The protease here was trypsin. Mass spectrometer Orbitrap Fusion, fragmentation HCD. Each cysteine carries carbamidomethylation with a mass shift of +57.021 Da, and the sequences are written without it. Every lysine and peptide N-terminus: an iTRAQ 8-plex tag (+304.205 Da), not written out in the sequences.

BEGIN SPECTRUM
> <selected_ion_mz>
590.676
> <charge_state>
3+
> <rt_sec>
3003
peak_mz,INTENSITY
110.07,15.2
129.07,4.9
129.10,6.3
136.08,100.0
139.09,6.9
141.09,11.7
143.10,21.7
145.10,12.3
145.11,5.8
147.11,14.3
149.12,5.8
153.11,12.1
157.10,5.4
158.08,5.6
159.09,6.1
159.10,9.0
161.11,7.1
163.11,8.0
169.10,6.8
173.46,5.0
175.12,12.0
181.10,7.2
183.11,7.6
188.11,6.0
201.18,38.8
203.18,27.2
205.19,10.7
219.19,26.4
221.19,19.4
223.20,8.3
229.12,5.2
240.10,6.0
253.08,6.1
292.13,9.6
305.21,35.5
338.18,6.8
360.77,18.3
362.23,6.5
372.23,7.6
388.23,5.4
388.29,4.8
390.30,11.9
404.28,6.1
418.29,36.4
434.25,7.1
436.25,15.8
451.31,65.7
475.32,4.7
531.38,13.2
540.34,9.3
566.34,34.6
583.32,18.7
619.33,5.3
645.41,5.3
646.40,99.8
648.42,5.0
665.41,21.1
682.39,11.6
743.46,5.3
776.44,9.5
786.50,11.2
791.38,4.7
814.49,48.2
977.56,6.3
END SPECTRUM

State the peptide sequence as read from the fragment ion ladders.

Precursor (3+) at m/z 590.676: neutral mass 1769.006 Da.

y series, C-terminal end first, starting from the mass of water plus a proton (19.018):
y1 451.31: +432.29 = K(+304.21)
y2 566.34: +115.03 = D
y3 665.41: +99.07 = V
From the end of the y ladder to the whole peptide (MH+): 1104.60 = an unread stretch

b series, N-terminal end first, starting from the mass of a proton (1.007):
b1 418.29: +417.28 = L/I with the terminal +304.21
b2 531.38: +113.09 = L/I
b3 646.40: +115.02 = D
b4 743.46: +97.06 = P
b5 814.49: +71.03 = A
b6 977.56: +163.07 = Y

Between the cleavages of b 977.56 and y 665.41, by the precursor mass: 128.05 = Q

Match: ILDPAYQVDK, calculated mass 1769.018 Da. These steps cannot tell L from I.

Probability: 99%
What each peak is: 136.08 immonium Y, 169.10 internal-PA, 229.12 internal-LD, 292.13 internal-YQ, 388.23 y(4)-H2O++, 390.30 a(1), 418.29 b(1), 451.31 y(1), 531.38 b(2), 566.34 y(2), 646.40 b(3), 665.41 y(3), 743.46 b(4), 776.44 y(4)-NH3, 786.50 a(5), 814.49 b(5), 977.56 b(6)